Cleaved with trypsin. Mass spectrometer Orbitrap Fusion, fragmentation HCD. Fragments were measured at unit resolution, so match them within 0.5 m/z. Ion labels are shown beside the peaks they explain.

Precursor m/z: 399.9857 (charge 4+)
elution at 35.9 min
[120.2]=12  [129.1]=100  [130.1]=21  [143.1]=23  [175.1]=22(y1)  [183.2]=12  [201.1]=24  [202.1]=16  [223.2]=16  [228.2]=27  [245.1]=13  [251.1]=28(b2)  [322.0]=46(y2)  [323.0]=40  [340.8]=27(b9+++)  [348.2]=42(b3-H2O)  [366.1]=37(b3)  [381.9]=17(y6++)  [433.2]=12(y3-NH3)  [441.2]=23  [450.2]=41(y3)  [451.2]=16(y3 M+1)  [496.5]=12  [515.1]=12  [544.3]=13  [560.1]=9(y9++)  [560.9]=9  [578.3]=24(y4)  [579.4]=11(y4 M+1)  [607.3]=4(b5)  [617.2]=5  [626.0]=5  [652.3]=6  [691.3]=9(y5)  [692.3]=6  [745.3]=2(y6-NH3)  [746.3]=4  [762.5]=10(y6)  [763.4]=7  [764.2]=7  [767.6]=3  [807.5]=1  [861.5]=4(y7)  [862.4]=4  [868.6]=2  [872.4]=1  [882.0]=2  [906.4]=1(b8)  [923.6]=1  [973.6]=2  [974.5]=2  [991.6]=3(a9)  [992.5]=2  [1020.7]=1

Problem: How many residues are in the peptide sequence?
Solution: It has 13 residues.

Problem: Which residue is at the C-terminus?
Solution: Arginine, symbol R.

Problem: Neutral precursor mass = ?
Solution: 1595.914 Da = 4 × (m/z − 1.00728).

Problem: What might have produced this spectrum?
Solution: HLDLKEVALKQFR
Posterior probability: 99%
Alternatives: nothing close

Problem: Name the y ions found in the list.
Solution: y1, y2, y3, y4, y5, y6, y7 and y9.

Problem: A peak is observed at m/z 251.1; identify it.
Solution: m/z 251.1 represents b2, namely the first 2 residues (HL), charge 1+.

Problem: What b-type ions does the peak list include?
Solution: b2, b3, b5, b8 and b9.